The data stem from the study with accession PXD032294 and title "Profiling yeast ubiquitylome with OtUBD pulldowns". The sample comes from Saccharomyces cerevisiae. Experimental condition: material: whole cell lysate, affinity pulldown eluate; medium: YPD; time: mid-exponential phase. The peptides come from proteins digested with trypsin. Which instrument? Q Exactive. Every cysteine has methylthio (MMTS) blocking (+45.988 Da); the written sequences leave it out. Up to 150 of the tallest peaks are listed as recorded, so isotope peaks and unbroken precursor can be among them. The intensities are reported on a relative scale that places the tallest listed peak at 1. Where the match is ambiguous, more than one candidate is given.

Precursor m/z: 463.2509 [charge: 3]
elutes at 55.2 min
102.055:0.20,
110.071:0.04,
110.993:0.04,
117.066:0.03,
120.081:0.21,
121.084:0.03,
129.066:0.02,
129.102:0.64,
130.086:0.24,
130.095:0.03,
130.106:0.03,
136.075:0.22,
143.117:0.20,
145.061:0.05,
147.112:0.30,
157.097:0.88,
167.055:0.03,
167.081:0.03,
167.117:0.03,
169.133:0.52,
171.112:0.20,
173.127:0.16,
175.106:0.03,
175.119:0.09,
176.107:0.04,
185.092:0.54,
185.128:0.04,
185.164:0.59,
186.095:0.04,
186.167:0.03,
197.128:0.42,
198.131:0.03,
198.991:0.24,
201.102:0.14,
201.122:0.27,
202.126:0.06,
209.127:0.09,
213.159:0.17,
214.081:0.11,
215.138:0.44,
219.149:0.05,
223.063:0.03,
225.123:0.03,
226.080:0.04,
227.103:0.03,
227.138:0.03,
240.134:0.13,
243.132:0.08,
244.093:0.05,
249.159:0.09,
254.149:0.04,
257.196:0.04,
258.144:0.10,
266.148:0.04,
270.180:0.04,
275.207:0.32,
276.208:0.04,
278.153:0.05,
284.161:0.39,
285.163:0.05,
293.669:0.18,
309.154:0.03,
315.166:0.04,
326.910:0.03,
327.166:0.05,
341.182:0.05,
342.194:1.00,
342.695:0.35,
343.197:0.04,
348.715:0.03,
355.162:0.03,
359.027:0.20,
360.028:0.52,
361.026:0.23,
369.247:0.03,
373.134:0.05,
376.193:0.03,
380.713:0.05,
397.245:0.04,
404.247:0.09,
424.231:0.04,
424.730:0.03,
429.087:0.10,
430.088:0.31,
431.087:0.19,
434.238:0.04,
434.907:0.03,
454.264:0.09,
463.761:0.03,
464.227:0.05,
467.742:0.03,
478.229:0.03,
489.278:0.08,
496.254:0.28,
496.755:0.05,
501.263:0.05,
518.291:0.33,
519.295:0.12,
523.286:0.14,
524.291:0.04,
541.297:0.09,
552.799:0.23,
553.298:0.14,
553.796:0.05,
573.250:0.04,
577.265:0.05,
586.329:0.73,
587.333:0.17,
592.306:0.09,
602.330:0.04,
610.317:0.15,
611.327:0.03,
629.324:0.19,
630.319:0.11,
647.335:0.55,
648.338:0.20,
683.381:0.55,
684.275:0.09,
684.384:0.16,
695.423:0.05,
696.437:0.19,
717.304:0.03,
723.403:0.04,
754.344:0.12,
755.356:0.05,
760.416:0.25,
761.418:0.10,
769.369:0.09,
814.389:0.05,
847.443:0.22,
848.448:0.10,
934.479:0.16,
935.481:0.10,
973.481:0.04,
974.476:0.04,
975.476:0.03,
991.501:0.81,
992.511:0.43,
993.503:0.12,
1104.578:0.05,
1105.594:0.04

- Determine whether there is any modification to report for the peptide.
  No reportable modification.

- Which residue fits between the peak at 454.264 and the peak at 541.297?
  The two peaks differ by 87.033; this matches serine (S), residue mass 87.032.

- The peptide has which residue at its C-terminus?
  K = lysine.

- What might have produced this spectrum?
  SPVIGSSLENEKK (0.99)

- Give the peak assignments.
  y1+ at 147.11, y2+ at 275.21, y3+ at 404.25, y4+ at 518.29, y5+ at 647.34, y6+ at 760.42, y6++ at 380.71, y7+ at 847.44, y7++ at 424.23, y8+ at 934.48, y8++ at 467.74, y9+ at 991.50, y9++ at 496.25, y10+ at 1104.58, y10++ at 552.80, y11++ at 602.33, y12+++ at 434.24, b2+ at 185.09, b3+ at 284.16, b4+ at 397.25, b5+ at 454.26, b6+ at 541.30, y1-H2O+ at 129.10, y1-NH3+ at 130.09, y2-H2O+ at 257.20, y4-NH3+ at 501.26, y5-H2O+ at 629.32, y5-H2O++ at 315.17, y9-H2O+ at 973.48, y9-NH3+ at 974.48, b2-H2O+ at 167.08, b3-H2O+ at 266.15, b6-H2O+ at 523.29, b7-H2O+ at 610.32, b8-H2O+ at 723.40, a2+ at 157.10, a4+ at 369.25, internal IGS-H2O at 240.13, internal IGS at 258.14, internal VIG at 270.18, internal ENE at 373.13, immonium E at 102.06, y1-H2O+ M+1 at 130.11, b2+ M+1 at 186.10, y2+ M+1 at 276.21, b3+ M+1 at 285.16, y7++ M+1 at 424.73, y9++ M+1 at 496.76, y4+ M+1 at 519.30, b6-H2O+ M+1 at 524.29, y10++ M+1 at 553.30, y10++ M+2 at 553.80, y5+ M+1 at 648.34, y6+ M+1 at 761.42, y7+ M+1 at 848.45, y8+ M+1 at 935.48, y9-NH3+ M+1 at 975.48, y9+ M+1 at 992.51